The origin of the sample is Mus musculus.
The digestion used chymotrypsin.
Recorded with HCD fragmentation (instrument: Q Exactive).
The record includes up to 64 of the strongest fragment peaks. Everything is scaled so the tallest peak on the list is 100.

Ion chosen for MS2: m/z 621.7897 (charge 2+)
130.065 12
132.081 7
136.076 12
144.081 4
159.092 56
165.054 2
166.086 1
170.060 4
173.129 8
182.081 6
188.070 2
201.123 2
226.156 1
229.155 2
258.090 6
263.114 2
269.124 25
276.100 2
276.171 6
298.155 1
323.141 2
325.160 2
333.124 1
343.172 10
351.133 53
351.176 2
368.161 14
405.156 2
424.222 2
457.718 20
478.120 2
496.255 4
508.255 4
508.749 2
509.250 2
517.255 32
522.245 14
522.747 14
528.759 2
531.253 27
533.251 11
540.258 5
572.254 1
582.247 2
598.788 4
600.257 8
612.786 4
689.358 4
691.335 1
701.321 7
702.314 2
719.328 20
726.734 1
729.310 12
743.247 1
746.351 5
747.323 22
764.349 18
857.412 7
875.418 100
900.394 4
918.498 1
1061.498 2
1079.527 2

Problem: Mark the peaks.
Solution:
136.076  immonium Y
159.092  immonium W
182.081  y1
258.090  int. PC(+57.02)
276.171  int. FK
325.160  b2-H2O
343.172  b2
368.161  y2
405.156  int. PC(+57.02)F
496.255  y3
522.245  b7-H2O^2
522.747  b7-H2O^2 13C
528.759  y7^2
531.253  b7^2
533.251  int. PC(+57.02)FK
582.247  b4-H2O
600.257  b4
612.786  p-H2O^2
719.328  a5
729.310  b5-H2O
747.323  b5
857.412  b6-H2O
875.418  b6
1061.498  b7

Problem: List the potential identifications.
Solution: (+57.02)-ERPC(+57.02)FKWY (prob. 85%); alternatively E(+57.02)RPC(+57.02)FKWY (prob. 5%)
These differ only in where the modification sits.

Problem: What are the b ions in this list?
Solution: b2, b4, b5, b6 and b7.

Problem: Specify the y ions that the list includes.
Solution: y1, y2, y3 and y7.

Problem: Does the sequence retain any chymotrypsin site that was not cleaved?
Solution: Yes: after F5 and W7 (2 in all).